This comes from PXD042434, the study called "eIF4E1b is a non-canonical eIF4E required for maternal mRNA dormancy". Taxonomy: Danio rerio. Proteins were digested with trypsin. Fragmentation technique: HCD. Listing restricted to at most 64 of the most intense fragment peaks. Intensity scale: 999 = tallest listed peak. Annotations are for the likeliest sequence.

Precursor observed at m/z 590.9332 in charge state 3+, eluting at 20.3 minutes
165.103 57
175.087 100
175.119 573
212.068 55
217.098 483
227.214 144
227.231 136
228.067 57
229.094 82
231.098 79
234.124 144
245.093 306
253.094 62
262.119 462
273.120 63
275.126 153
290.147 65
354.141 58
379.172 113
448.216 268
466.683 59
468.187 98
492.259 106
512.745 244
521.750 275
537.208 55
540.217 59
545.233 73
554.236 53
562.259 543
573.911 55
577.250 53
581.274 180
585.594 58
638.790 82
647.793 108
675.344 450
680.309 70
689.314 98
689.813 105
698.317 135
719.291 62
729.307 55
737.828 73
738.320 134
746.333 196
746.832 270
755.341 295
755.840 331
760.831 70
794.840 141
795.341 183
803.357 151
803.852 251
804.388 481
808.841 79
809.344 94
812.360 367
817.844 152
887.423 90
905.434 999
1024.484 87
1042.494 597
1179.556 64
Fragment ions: y(8) at 905.434, y(9) at 1042.494, y(1) at 175.119, y(5) at 562.259, y(7) at 804.388, b(2) at 262.119, y(6) at 675.344, y(14)++ at 812.360, y(13)++ isotope at 755.840, b(2)-NH3 at 245.093, y(13)++ at 755.341, y(9)++ at 521.750, y(13)-NH3++ at 746.832, y(4) at 448.216, y(14)-NH3++ at 803.852, y(9)-H2O++ at 512.745, y(13)-H2O++ at 746.333, y(10)-H2O++ at 581.274, int HH at 275.126, y(14)-H2O++ at 803.357, a(2) at 234.124, y(12)++ at 698.317, y(11)++ at 647.793, y(12)-H2O++ isotope at 689.813, int NTDH at 468.187, y(12)-H2O++ at 689.314, y(8)-H2O at 887.423, y(9)-H2O at 1024.484, y(11)-H2O++ at 638.790, int NN at 229.094, int TE at 231.098, y(5)-NH3 at 545.233, y(2) at 290.147, y(10) at 1179.556, y(2)-NH3 at 273.120, int DH at 253.094, b(9)-NH3++ at 540.217, int TDH at 354.141
Peptide: FNNTDHHTELNGTDR
Estimated probability: 99%
Modifications: none; Molecular formula: C72H107N25O28; Precursor mass error: +3.4 ppm; Explained intensity: 77%; Taxon: Danio rerio; Measured neutral mass: 1769.778 Da; Stretches of unproven order: G12-T13